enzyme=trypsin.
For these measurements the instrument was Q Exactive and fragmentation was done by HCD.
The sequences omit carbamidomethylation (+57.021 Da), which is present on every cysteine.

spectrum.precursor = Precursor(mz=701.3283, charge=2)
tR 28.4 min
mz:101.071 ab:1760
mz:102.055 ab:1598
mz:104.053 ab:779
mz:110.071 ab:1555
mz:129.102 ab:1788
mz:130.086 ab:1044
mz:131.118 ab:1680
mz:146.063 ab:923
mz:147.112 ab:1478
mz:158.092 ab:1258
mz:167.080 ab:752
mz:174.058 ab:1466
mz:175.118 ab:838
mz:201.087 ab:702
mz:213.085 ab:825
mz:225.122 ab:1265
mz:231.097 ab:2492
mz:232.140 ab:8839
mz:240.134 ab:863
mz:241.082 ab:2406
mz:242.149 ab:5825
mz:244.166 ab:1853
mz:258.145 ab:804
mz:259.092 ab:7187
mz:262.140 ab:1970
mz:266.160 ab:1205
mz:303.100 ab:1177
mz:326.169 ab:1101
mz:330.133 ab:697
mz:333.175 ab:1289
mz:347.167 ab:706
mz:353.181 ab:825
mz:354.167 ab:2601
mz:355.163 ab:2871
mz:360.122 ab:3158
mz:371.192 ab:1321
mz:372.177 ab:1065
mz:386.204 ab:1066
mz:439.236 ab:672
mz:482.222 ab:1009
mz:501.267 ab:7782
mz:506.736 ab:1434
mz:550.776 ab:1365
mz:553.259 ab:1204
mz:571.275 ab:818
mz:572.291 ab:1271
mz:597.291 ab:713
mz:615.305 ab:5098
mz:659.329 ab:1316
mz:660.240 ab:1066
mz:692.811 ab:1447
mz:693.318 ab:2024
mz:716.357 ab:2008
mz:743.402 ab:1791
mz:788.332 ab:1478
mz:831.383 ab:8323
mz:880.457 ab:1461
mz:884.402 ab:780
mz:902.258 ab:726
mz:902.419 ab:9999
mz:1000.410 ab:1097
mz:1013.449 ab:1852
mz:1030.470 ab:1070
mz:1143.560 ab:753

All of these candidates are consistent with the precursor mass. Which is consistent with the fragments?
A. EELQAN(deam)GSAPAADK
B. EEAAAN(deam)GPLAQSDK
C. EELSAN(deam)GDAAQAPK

Final answer: A, EELQAN(deam)GSAPAADK. Matches among the b and y ions: 14 for A, 6 for B and 7 for C.

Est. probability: 99%
Fragment matches: immonium Q 101.071, a1 102.055, y1-H2O 129.102, y1-NH3 130.086, y1 147.112, a2 231.097, int. APA 240.134, b2-H2O 241.082, int. LQ 242.149, b2 259.092, y2 262.140, y3 333.175, int. ELQ-H2O 353.181, b3-H2O 354.167, int. PAAD 355.163, int. ELQ 371.192, b3 372.177, y4-H2O 386.204, b4-H2O 482.222, y5 501.267, y11-H2O++ 506.736, b5-H2O 553.259, b5 571.275, y12++ 572.291, y7 659.329, precursor-NH3++ 692.811, precursor-NH3++ iso1 693.318, y8 716.357, y9 831.383, y10-H2O 884.402, y10 902.419, y11-NH3 1013.449, y11 1030.470, y12 1143.560